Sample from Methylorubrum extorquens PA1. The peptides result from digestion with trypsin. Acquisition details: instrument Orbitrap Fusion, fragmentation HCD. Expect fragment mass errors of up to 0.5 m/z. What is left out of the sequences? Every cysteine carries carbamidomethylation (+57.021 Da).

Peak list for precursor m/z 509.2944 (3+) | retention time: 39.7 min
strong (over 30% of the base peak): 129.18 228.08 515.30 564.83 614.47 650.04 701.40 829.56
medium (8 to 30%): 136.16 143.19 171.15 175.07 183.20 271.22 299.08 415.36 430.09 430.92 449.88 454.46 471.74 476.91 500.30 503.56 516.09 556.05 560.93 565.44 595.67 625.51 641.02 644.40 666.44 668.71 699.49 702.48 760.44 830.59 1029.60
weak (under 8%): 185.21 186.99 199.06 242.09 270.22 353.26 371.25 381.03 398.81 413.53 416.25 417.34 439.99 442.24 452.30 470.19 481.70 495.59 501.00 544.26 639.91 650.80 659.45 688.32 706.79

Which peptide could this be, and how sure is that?
* GAVAVVSLKGGSPVER	99%

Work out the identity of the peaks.
129.18 b2
175.07 y1
228.08 b3
271.22 a4 or y8-H2O³⁺
299.08 b4
413.53 b9²⁺
415.36 y8²⁺
470.19 b11²⁺
471.74 y9²⁺
500.30 y4
503.56 precursor-H2O³⁺
515.30 y10²⁺
556.05 y11-H2O²⁺
564.83 y11²⁺
614.47 y12²⁺
641.02 y13-H2O²⁺
644.40 y6
650.04 y13²⁺
699.49 y14²⁺
701.40 y7
702.48 y7 M+1
829.56 y8
830.59 y8 M+1
1029.60 y10

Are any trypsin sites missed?
n = 1; after K9.